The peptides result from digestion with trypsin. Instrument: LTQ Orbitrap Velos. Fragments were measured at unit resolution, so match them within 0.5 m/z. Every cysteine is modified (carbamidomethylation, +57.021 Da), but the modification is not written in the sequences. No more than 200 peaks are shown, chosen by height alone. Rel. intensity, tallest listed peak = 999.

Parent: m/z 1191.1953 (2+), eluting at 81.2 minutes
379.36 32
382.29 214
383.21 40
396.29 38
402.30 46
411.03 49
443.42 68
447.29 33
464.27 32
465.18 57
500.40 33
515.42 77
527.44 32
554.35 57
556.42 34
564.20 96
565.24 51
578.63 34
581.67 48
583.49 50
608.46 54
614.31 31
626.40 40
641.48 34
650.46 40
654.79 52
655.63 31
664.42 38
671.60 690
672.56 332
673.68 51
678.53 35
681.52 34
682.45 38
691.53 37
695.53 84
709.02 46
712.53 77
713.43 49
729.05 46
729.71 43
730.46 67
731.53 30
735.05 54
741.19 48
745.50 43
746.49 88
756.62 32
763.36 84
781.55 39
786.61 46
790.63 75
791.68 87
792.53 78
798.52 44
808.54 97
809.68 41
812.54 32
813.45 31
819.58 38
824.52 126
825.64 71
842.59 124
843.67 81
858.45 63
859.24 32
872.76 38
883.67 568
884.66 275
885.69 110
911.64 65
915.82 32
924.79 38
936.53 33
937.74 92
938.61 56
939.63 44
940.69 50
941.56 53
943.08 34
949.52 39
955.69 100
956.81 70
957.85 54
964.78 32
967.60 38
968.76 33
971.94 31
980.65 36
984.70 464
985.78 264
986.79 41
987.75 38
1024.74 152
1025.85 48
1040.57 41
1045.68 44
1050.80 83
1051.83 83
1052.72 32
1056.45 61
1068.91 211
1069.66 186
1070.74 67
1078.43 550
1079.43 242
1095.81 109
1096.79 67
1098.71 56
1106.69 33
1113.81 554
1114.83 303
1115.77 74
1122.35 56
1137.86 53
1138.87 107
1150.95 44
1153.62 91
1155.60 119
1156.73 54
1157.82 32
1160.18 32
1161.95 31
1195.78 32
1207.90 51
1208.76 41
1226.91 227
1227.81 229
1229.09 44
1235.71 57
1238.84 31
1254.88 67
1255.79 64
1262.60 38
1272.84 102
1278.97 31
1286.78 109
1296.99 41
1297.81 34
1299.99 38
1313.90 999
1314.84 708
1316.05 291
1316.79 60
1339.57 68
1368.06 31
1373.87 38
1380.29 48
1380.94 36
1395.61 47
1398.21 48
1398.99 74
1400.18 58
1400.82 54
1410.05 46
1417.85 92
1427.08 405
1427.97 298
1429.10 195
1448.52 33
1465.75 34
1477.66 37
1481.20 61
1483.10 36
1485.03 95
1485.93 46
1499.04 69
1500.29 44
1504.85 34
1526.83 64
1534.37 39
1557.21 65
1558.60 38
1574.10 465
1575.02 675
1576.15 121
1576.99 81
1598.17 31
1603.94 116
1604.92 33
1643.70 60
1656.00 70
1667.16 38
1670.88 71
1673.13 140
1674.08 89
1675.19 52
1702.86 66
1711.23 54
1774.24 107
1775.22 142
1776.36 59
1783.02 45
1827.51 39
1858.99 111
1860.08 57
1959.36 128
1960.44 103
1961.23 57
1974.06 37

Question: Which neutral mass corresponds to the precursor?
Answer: Subtract 1.00728 from the m/z and multiply the result by 2: 2380.376 Da.

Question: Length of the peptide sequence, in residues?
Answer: The peptide is 22 residues long.

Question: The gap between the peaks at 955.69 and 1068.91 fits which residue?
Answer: Spacing 113.22 -> leucine or isoleucine (L/I), residue mass 113.08.

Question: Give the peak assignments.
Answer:
671.60	y6
786.61	y7
883.67	y8
984.70	y9
1113.81	y10
1226.91	y11
1313.90	y12
1427.08	y13
1574.10	y14
1673.13	y15
1774.24	y16
1959.36	y18
1078.43	y20++
608.46	b6
808.54	b8
955.69	b9
1068.91	b10
1499.04	b14
1095.81	y10-H2O
691.53	b7-H2O
790.63	b8-H2O
791.68	b8-NH3
937.74	b9-H2O
1050.80	b10-H2O
1051.83	b10-NH3
1137.86	b11-H2O
1138.87	b11-NH3
1380.94	b13-NH3
672.56	y6 isotope
809.68	b8 isotope
884.66	y8 isotope
956.81	b9 isotope
985.78	y9 isotope
1052.72	b10-NH3 isotope
1114.83	y10 isotope
1314.84	y12 isotope
1427.97	y13 isotope
1674.08	y15 isotope
1775.22	y16 isotope
1960.44	y18 isotope

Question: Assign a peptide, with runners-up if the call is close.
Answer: LLPVGQTVFISIETPDGVLVKR
Reliability: very strong

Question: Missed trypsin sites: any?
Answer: Yes; the enzyme missed 1, after K21.

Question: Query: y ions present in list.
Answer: y6, y7, y8, y9, y10, y11, y12, y13, y14, y15, y16, y18 and y20.

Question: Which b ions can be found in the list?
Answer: b6, b8, b9, b10 and b14.

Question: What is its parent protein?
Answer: Complement C3 (JEQ12_016412, A0A836AC75), residues 130 to 151; the same sequence is also encoded elsewhere (other genes: 2).